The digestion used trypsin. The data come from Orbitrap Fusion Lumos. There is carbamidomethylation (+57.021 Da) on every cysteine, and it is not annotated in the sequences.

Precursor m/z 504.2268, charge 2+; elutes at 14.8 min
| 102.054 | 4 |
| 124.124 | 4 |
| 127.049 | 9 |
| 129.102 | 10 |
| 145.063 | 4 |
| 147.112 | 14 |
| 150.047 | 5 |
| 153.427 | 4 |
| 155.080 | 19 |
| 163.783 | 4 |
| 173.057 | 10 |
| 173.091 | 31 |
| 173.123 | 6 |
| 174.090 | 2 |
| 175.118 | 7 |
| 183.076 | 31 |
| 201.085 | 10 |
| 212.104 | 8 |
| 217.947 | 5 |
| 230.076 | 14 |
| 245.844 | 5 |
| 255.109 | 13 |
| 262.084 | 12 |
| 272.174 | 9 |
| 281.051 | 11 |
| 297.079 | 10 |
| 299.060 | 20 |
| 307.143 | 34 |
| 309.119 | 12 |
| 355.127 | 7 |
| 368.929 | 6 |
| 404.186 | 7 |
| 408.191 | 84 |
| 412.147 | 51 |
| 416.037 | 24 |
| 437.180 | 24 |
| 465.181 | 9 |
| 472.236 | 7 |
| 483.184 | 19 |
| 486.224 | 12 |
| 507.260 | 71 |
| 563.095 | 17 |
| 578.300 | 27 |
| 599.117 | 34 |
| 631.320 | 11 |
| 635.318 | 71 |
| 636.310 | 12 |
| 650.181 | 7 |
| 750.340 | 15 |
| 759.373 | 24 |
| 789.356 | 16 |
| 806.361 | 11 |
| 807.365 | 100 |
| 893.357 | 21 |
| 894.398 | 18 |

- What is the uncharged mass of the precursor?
  1006.439 Da, from (m/z − 1.00728) × 2.

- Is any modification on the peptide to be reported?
  No, nothing to report.

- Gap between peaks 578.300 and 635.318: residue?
  Here the gap is 57.018, a match for glycine (G) with its residue mass of 57.021.

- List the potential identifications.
  EAGDGAVTCK [confident]

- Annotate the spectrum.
    147.112 y1
  307.143 y2
  408.191 y3
  507.260 y4
  578.300 y5
  635.318 y6
  750.340 y7
  807.365 y8
  404.186 y8(2+)
  201.085 b2
  129.102 y1-18
  789.356 y8-18
  183.076 b2-18
  355.127 b4-18
  412.147 b5-18
  483.184 b6-18
  102.054 a1
  173.091 a2
  230.076 internal GDG
  262.084 internal TC